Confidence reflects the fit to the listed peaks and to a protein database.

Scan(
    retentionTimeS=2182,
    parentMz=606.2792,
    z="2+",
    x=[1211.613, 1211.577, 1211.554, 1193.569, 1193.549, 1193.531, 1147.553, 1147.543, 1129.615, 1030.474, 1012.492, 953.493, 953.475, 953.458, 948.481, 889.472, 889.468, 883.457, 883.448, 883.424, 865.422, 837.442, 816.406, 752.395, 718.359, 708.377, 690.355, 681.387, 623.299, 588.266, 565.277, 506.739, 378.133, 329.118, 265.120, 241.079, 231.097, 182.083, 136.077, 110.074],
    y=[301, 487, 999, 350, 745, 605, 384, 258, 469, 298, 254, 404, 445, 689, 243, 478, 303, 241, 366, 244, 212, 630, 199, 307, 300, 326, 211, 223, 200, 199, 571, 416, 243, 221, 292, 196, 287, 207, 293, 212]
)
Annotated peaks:
* 110.074 = imm H
* 136.077 = imm Y
* 182.083 = y1
* 231.097 = a2
* 241.079 = b2-H2O
* 265.120 = y2-CH4SO
* 329.118 = y2
* 506.739 = b8-H2O 2+
* 623.299 = b5
* 718.359 = b6-H2O
* 816.406 = y6
* 865.422 = b7-H2O
* 883.448 = b7
* 889.472 = y7-CH4SO
* 953.458 = y7
* 1030.474 = b8
* 1211.554 = precursor
Call: EEHARLFM[Oxidation]Y (99%)
Modified residues: oxidation on M8; Molecular formula: C54H78N14O16S; Precursor mass error: -0.2 ppm; Explained intensity: 41%; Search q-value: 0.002; Precursor neutral mass: 1210.544 Da

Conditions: The origin of the sample is Homo sapiens. The study asks whether the peptide-editing chaperone tapasin focuses the MHC class I peptide repertoire toward high-affinity ligands. MHC class I peptides were eluted from 721.220 cells engineered to express tapasin and one of three closely related allomorphs: HLA-B*44:02 (tapasin dependent), HLA-B*44:05 (tapasin independent) or HLA-B*44:05 W147A (tapasin dependent). The peptides of each line were fractionated into pools and analysed by mass spectrometry. Sample conditions: strain: LCL 721.220; material: B-lymphoblast cell line; genotype: HLA-B*44:02 with tapasin; extract: MHC class I immunoaffinity purified peptides, acid eluted; fraction: 1. No protease was used to prepare these peptides. Instrument of acquisition: TripleTOF 5600.